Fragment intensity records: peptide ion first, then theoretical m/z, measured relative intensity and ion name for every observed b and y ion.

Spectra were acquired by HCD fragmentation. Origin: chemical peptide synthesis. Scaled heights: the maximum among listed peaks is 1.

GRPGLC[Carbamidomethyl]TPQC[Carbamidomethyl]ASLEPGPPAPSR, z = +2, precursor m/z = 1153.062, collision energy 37
BEGIN PEAKS
175.1190 [0.09] y1
214.1299 [0.15] b2
359.2037 [0.12] y3
368.2041 [0.03] b4
430.2408 [0.03] y4
481.2881 [0.03] b5
527.2936 [0.03] y5
624.3464 [0.13] y6
641.3188 [0.04] b6
681.3679 [0.05] y7
742.3665 [0.07] b7
764.3558 [0.03] b14²⁺
778.4206 [1.00] y8
907.4632 [0.06] y9
967.4778 [0.02] b9
1046.5011 [0.04] y20²⁺
1107.5793 [0.09] y11
1178.6165 [0.07] y12
1198.5455 [0.03] b11
1338.6471 [0.04] y13
1398.6616 [0.03] b13
1466.7057 [0.03] y14
1527.7042 [0.31] b14
1563.7584 [0.22] y15
1664.8060 [0.04] y16
1681.7784 [0.04] b16
END PEAKS

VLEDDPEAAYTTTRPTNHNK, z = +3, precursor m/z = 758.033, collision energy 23
BEGIN PEAKS
213.1598 [0.44] b2
342.2024 [0.08] b3
457.2293 [0.06] b4
572.2562 [0.14] b5
666.8364 [0.06] y11²⁺
702.3549 [0.06] y12²⁺
737.8735 [0.03] y13²⁺
850.9212 [0.53] y15²⁺
908.4346 [0.17] y16²⁺
965.9481 [0.36] y17²⁺
1030.4694 [1.00] y18²⁺
1087.0115 [0.08] y19²⁺
END PEAKS

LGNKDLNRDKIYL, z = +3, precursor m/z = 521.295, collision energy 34
BEGIN PEAKS
132.1019 [0.35] y1
171.1128 [0.16] b2
285.1557 [0.06] b3
295.1652 [0.69] y2
408.2493 [0.03] y3
413.2507 [0.04] b4
456.2565 [0.04] b8²⁺
461.2613 [0.02] y7²⁺
513.7700 [0.08] b9²⁺
517.8033 [0.11] y8²⁺
528.2776 [0.16] b5
536.3442 [0.02] y4
575.3168 [0.13] y9²⁺
577.8174 [1.00] b10²⁺
634.3595 [0.52] b11²⁺
639.3643 [0.18] y10²⁺
641.3617 [0.02] b6
696.3857 [0.11] y11²⁺
715.8912 [0.19] b12²⁺
724.8964 [0.58] y12²⁺
921.5153 [0.05] y7
1026.5327 [0.03] b9
1034.5994 [0.07] y8
1149.6262 [0.09] y9
1154.6277 [0.08] b10
END PEAKS

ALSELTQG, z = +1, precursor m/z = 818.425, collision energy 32
BEGIN PEAKS
185.1284 [0.52] b2
204.0979 [0.44] y2
272.1605 [0.38] b3
305.1456 [0.45] y3
401.2031 [1.00] b4
418.2296 [0.11] y4
514.2871 [0.26] b5
547.2722 [0.03] y5
615.3348 [0.22] b6
743.3934 [0.07] b7
END PEAKS

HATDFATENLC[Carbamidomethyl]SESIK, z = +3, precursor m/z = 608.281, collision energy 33
BEGIN PEAKS
147.1128 [0.33] y1
209.1033 [0.33] b2
260.1969 [0.14] y2
310.1510 [0.06] b3
322.1454 [0.04] b6²⁺
347.2289 [0.26] y3
362.1707 [0.09] y6²⁺
372.6692 [0.07] b7²⁺
418.7128 [0.06] y7²⁺
425.1779 [0.42] b4
437.1905 [0.02] b8²⁺
476.2715 [0.13] y4
494.2120 [0.03] b9²⁺
550.7540 [0.09] b10²⁺
563.3035 [0.54] y5
572.2463 [0.76] b5
643.2834 [0.78] b6
723.3342 [1.00] y6
744.3311 [0.21] b7
836.4182 [0.32] y7
873.3737 [0.20] b8
950.4612 [0.42] y8
987.4166 [0.23] b9
1079.5038 [0.10] y9
1100.5007 [0.05] b10
1180.5514 [0.06] y10
END PEAKS

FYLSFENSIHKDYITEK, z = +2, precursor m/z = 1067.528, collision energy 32
BEGIN PEAKS
147.1128 [0.20] y1
276.1554 [0.17] y2
311.1390 [1.00] b2
377.2031 [0.67] y3
424.2231 [0.17] b3
490.2871 [0.14] y4
511.2551 [0.11] b4
517.2693 [0.02] y8²⁺
617.3273 [0.01] y10²⁺
653.3505 [0.25] y5
658.3235 [0.05] b5
674.3488 [0.06] y11²⁺
738.8701 [0.05] y12²⁺
741.3566 [0.05] b12²⁺
768.3774 [0.22] y6
787.3661 [0.05] b6
812.4043 [0.11] y13²⁺
822.8883 [0.04] b13²⁺
855.9203 [0.23] y14²⁺
879.4303 [0.03] b14²⁺
896.4724 [0.26] y7
901.4091 [0.02] b7
912.4623 [0.22] y15²⁺
929.9542 [0.03] b15²⁺
988.4411 [0.05] b8
993.9940 [0.06] y16²⁺
994.4755 [0.09] b16²⁺
1033.5312 [0.37] y8
1101.5251 [0.02] b9
1146.6154 [0.08] y9
1233.6473 [0.13] y10
1238.5841 [0.06] b10
1347.6903 [0.16] y11
1366.6790 [0.05] b11
1476.7329 [0.16] y12
1481.7059 [0.07] b12
1623.8013 [0.10] y13
1644.7693 [0.06] b13
1710.8334 [0.14] y14
1757.8534 [0.07] b14
1823.9174 [0.06] y15
END PEAKS

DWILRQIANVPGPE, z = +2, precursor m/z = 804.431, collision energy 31
BEGIN PEAKS
148.0604 [0.02] y1
245.1132 [0.47] y2
302.1347 [0.13] y3
399.1874 [1.00] y4
415.1976 [0.01] b3
498.2558 [0.06] y5
498.7849 [0.01] b8²⁺
605.3406 [0.03] b10²⁺
684.3828 [0.01] b5
812.4413 [0.01] b6
925.5254 [0.05] b7
996.5625 [0.05] b8
1110.6055 [0.14] b9
1193.6637 [0.03] y11
1209.6738 [0.49] b10
1363.7480 [0.05] b12
END PEAKS